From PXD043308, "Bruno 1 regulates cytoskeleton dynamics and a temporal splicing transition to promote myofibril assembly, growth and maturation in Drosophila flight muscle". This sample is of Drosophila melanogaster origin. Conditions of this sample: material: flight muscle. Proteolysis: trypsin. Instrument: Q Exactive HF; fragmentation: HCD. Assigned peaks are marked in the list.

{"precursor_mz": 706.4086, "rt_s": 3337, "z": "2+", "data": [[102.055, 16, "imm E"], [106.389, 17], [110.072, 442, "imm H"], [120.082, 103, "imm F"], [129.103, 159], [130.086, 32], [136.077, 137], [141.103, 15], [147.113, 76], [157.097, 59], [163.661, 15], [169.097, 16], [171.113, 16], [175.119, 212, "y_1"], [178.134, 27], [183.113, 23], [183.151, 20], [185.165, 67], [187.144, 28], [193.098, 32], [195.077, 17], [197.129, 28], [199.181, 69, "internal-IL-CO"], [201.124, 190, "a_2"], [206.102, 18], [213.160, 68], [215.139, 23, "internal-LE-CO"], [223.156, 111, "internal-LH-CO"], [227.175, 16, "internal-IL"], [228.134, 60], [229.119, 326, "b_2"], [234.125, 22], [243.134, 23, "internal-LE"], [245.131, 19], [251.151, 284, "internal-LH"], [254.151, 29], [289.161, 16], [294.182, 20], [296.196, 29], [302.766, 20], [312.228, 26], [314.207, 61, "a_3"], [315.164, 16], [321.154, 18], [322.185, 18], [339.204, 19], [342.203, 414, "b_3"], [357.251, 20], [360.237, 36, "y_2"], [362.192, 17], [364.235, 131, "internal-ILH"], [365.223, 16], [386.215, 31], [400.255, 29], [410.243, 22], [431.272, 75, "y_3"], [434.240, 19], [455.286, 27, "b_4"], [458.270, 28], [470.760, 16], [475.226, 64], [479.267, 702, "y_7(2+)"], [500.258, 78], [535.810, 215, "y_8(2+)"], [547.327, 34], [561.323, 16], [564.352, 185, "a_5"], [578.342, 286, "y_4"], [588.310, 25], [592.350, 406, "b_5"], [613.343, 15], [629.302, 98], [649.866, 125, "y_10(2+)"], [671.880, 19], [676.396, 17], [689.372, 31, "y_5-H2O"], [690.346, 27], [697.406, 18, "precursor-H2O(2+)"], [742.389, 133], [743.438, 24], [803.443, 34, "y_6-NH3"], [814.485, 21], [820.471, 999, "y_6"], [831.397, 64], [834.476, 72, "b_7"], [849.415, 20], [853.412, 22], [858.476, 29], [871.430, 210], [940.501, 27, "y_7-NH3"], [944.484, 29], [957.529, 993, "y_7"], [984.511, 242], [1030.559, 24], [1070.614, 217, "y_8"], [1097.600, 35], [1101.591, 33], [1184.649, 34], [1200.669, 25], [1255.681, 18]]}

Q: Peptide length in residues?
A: Its length is 11 residues.

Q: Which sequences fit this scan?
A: IDILHLEFAK[+57.0215]R (probable)

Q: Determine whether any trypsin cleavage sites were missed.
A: Zero missed sites.

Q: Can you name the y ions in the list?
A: y1, y2, y3, y4, y6, y7, y8 and y10.